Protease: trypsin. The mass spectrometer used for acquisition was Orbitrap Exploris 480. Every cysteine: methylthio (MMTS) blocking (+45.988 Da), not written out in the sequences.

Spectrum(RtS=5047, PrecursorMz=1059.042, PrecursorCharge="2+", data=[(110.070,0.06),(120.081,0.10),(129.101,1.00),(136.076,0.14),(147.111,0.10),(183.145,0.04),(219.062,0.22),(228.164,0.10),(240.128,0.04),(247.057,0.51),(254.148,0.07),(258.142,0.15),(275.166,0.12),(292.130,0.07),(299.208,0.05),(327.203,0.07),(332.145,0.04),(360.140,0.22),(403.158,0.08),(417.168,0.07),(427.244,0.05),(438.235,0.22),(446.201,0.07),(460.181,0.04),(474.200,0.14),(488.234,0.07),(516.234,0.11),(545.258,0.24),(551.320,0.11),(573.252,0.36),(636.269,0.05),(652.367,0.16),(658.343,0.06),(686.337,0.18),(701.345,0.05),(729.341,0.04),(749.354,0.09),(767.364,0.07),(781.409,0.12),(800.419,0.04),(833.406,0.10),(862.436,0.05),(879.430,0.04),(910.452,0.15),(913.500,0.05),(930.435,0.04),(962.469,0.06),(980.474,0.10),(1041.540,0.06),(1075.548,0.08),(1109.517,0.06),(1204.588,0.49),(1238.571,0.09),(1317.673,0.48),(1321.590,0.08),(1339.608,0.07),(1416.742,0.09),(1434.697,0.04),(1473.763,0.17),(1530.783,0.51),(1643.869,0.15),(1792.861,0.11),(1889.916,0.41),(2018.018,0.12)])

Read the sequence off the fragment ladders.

The precursor's neutral mass is 2116.069 Da, given m/z 1059.042 and charge 2+.

With water plus a proton (19.018) as the starting point, the y ladder from the C-terminus reads:
y1 147.111: +128.093 = K
y3 438.235: +291.124 = a gap (could be Q + Y, in either order)
y4 551.320: +113.085 = L/I
y5 652.367: +101.047 = T
y6 781.409: +129.042 = E
y7 910.452: +129.043 = E
y9 1204.588: +294.136 = tentatively F + F
y10 1317.673: +113.085 = L/I
y11 1416.742: +99.069 = V
y12 1473.763: +57.021 = G
y13 1530.783: +57.020 = G
y14 1643.869: +113.086 = L/I
y15 1792.861: +148.992 = C(+45.99)
y16 1889.916: +97.055 = P
y17 2018.018: +128.102 = K
What remains between the final y ion and the whole peptide (MH+)? 99.06 = V

Beginning at a proton (1.007), read the b ions from the N-terminus:
b ion 701.345: +700.338 = a gap, not read here
b ion 800.419: +99.074 = V
b ion 913.500: +113.081 = L/I

So far the sequence reads VKPCLGGVL[294.136 Da]EETL[291.124 Da]K, with masses in place of the unread parts. Each L may be isoleucine.

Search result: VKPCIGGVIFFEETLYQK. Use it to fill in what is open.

294.136 = FF (calculated 294.137)
291.124 = YQ (calculated 291.122)
The peptide's calculated mass is 2116.074 Da.

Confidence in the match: secure, 99%
What each peak is: 120.08 (imm(F)); 129.10 (y1-H2O); 136.08 (imm(Y)); 147.11 (y1); 219.06 (int PC-CO); 247.06 (int PC); 258.14 (y2-NH3); 292.13 (int YQ); 327.20 (int IGGV); 360.14 (int PCI); 438.24 (y3); 488.23 (int KPCI); 551.32 (y4); 573.25 (int PCIGGV); 652.37 (y5); 701.35 (b7); 781.41 (y6); 800.42 (b8); 910.45 (y7); 913.50 (b9); 1204.59 (y9); 1317.67 (y10); 1416.74 (y11); 1473.76 (y12); 1530.78 (y13); 1643.87 (y14); 1792.86 (y15); 1889.92 (y16); 2018.02 (y17)